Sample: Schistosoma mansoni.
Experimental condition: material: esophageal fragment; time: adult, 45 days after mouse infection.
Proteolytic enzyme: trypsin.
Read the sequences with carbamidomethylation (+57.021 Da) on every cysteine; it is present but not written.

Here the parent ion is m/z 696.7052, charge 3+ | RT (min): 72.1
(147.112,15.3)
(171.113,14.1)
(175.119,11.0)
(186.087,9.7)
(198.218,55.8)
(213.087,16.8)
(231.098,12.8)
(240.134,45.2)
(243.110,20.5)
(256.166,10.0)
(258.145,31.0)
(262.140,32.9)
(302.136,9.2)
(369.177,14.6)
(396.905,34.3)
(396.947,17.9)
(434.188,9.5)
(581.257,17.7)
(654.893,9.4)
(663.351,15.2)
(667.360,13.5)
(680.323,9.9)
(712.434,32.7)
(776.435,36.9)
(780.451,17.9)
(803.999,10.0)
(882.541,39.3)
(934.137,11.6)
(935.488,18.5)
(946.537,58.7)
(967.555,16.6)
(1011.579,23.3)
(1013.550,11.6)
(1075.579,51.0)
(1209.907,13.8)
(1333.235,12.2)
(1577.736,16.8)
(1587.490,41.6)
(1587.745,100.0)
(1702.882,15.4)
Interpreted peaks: 147.11 y_1, 243.11 b_3, 258.15 y_2-NH3, 302.14 internal TEA, 663.35 y_5, 712.43 y_6-CH4SO, 776.44 y_6, 882.54 y_8-CH4SO, 946.54 y_8, 1011.58 y_9-CH4SO, 1075.58 y_9
Candidate peptides:
1) GGQTEAVEKIEGIIM[Oxidation]QLQK, 0.90
Elemental formula: C89H154N24O31S
Theoretical neutral mass: 2087.0933 Da
Residues the ladder does not order: G1-Q3, T4-I10, G12-I13, M15-Q18